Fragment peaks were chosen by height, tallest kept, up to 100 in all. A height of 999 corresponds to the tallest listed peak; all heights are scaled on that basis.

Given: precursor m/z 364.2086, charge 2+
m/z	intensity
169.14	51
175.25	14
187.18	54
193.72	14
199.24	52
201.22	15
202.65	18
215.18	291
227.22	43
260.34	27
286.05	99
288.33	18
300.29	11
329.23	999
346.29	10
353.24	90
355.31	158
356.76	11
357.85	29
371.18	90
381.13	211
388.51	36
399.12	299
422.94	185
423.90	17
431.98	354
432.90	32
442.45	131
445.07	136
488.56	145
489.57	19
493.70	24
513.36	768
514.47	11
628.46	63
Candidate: VDAIPGR, firm
Mods: none | Molecular formula: C31H54N10O10 | Mass error: +0.3 ppm | Explained intensity: 70% | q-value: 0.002 | Neutral mass: 726.403 Da | Residues the ladder does not order: P5-R7
Fragment matches: 187.18: a2 | 215.18: b2 | 286.05: b3 | 329.23: y3 | 355.31: precursor-H2O 2+ | 371.18: a4 | 381.13: b4-H2O | 399.12: b4 | 442.45: y4 | 513.36: y5 | 514.47: y5 iso1 | 628.46: y6

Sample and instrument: Species in the dataset: Bathymodiolus thermophilus and Bathymodiolus azoricus. Recorded for this sample: material: gill tissue. Enzyme: trypsin. Fragment m/z values are accurate only to about 0.5.